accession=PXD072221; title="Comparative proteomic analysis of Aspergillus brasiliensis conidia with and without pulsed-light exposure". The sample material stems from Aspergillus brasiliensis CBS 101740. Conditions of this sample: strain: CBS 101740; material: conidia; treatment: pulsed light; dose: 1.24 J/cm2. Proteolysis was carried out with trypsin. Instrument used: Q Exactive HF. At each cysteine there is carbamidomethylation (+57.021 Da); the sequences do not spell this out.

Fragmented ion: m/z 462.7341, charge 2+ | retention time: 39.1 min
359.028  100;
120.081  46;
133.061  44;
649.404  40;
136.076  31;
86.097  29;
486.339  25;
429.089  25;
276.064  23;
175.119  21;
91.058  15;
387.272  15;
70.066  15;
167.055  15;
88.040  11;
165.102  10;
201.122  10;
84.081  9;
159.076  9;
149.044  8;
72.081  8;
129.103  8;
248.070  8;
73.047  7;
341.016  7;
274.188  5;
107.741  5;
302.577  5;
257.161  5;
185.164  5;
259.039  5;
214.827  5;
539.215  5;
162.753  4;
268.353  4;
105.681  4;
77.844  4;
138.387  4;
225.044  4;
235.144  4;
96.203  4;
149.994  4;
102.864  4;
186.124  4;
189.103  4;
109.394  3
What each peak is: y1 = 175.119 | y2 = 274.188 | y3 = 387.272 | y4 = 486.339 | y5 = 649.404 | b2 = 276.064 | y2-NH3 = 257.161 | a1 = 88.040 | a2 = 248.070 | immonium V = 72.081 | immonium L/I = 86.097 | immonium Y = 136.076
Best candidate: DCYVLVR
Certainty: confident
Not ruled out: none
Mods: only the fixed ones | Elemental formula: C40H65N11O12S | Calculated mass: 923.4535 Da | Precursor mass error: +0.2 ppm | Source protein: DUF676 domain-containing protein (ASPBRDRAFT_171236, A0A1L9URE2) | Species: Aspergillus brasiliensis